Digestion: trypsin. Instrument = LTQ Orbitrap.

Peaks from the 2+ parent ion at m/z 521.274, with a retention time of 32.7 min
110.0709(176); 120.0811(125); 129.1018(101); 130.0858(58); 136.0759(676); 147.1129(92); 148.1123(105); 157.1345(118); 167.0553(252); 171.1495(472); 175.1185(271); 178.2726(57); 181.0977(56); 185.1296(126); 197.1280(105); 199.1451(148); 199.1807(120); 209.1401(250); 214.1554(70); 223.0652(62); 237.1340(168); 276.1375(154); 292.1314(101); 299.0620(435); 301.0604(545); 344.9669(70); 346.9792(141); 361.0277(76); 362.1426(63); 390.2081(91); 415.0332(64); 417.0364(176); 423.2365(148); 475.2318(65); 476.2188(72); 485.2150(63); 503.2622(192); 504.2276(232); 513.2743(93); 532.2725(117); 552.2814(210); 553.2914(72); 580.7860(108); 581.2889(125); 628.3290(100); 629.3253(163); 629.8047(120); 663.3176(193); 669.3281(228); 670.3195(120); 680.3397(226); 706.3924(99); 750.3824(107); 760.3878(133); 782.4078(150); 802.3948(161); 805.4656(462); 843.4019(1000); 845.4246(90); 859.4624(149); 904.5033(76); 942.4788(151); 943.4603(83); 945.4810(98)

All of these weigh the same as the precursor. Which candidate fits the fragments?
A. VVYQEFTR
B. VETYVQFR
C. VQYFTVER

A - VVYQEFTR.

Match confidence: 99%
Peak identities:
  843.4019 y6
  136.0759 immonium Y
  171.1495 a2
  175.1185 y1
  680.3397 y5
  552.2814 y4
  663.3176 y5-NH3
  942.4788 y7
  199.1451 b2
  423.2365 y3
  120.0811 immonium F